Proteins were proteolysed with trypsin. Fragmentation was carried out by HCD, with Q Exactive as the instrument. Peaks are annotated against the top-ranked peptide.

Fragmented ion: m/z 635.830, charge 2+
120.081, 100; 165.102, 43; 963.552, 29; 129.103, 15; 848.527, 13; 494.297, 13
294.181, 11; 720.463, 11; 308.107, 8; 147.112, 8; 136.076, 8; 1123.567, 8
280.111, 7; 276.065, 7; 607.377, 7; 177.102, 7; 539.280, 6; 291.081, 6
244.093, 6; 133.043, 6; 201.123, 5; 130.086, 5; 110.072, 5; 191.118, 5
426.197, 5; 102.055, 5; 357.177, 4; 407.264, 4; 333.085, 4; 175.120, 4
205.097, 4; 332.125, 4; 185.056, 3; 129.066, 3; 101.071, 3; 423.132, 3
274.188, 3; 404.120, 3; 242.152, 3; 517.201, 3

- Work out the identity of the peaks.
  {"147.112": "y1", "294.181": "y2", "407.264": "y3", "494.297": "y4", "607.377": "y5", "720.463": "y6", "848.527": "y8", "963.552": "y9", "1123.567": "y10", "308.107": "b2", "423.132": "b3", "129.103": "y1-H2O", "130.086": "y1-NH3", "280.111": "a2", "101.071": "internal GA-CO", "129.066": "internal GA", "201.123": "internal LS", "244.093": "internal DGA", "276.065": "internal C(+57.02)D", "333.085": "internal C(+57.02)DG", "357.177": "internal DGAL", "404.120": "internal C(+57.02)DGA", "120.081": "immonium F", "133.043": "immonium C(cam)"}

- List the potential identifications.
  FC(+57.02)DGALLSLFK 99%

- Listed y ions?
  y1, y2, y3, y4, y5, y6, y8, y9 and y10.

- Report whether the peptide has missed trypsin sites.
  Missed sites: 0.

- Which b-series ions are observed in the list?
  b2 and b3.